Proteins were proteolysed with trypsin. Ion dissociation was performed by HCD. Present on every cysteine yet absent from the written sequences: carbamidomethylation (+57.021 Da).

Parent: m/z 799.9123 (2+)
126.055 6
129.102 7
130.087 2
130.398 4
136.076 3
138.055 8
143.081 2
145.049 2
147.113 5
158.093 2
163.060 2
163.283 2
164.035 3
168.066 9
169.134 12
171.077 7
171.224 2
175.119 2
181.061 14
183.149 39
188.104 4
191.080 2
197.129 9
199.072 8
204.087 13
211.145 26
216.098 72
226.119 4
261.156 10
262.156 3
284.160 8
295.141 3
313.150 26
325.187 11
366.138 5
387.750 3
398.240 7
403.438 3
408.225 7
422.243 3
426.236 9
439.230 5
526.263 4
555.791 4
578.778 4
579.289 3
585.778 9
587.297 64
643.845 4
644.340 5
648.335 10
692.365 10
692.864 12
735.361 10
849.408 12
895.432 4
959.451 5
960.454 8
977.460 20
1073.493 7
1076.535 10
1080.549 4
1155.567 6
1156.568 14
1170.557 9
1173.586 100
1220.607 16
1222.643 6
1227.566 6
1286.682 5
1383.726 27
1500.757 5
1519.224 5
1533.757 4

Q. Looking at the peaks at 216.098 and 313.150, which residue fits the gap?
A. With a residue mass of 97.053, proline (P) matches the gap of 97.052.

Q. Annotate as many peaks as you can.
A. {"y1-18": 129.102, "y1-17": 130.087, "y1": 147.113, "internal-PV-28": 169.134, "internal-PL-28": 183.149, "a2": 188.104, "internal-PV": 197.129, "b2-17": 199.072, "internal-PL": 211.145, "b2": 216.098, "internal-QP": 226.119, "y2": 261.156, "b3-18": 295.141, "b3": 313.150, "internal-PVQ": 325.187, "a4": 398.240, "b4-18": 408.225, "b4": 426.236, "internal-PVQN": 439.230, "internal-PVQNS": 526.263, "y11^2+": 587.297, "y12^2+": 643.845, "y6": 648.335, "y13^2+": 692.365, "y13^2+ isotope": 692.864, "y7": 735.361, "y8": 849.408, "y9-18": 959.451, "y9": 977.460, "y10": 1076.535, "y11-18": 1155.567, "y11-17": 1156.568, "y11": 1173.586, "y12": 1286.682, "y13": 1383.726}

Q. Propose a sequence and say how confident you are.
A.
1) SQPLPVQNSSNSVNK | 99%

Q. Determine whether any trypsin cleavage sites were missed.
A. No missed sites.

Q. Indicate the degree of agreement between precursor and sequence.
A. Error +2.5 ppm vs. calculated m/z 799.9103.

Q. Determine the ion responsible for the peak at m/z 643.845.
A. The annotation at m/z 643.845 is y12^2+, which stands for the last 12 residues (LPVQNSSNSVNK), charge 2+.